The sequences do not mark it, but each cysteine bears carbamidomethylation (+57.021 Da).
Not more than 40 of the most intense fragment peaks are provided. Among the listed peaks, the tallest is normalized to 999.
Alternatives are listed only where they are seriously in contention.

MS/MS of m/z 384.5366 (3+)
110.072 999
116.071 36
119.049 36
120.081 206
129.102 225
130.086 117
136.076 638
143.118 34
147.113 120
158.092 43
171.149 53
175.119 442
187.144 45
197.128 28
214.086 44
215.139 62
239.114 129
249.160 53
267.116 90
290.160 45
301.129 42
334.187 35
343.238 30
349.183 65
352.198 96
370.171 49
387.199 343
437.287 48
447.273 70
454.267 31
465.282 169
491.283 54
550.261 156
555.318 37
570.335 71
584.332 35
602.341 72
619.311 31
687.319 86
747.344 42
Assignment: HTLIHYPDR [99%]
Mods: none; Formula: C52H78N16O14; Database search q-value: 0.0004; Measured neutral mass: 1150.588 Da; Order not shown by the fragments: H1-T2, P7-D8
Ion assignments: 110.072 is immonium H, 136.076 is immonium Y, 175.119 is y1, 387.199 is y3, 465.282 is b4, 550.261 is y4, 239.114 is b2, 352.198 is b3, 687.319 is y5, 602.341 is b5, 447.273 is b4-H2O, 215.139 is int(TL), 370.171 is y3-NH3, 437.287 is a4, 187.144 is int(TL-CO), 158.092 is y1-NH3, 301.129 is int(HY), 334.187 is b3-H2O, 584.332 is b5-H2O, 197.128 is int(TL-H2O)

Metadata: Organisms in this study: Spodoptera frugiperda and Trichoplusia ni. Proteins were subjected to digestion with trypsin. Peaks come from MaxQuant's processed lists, in which most multiply charged fragments are given as 1+.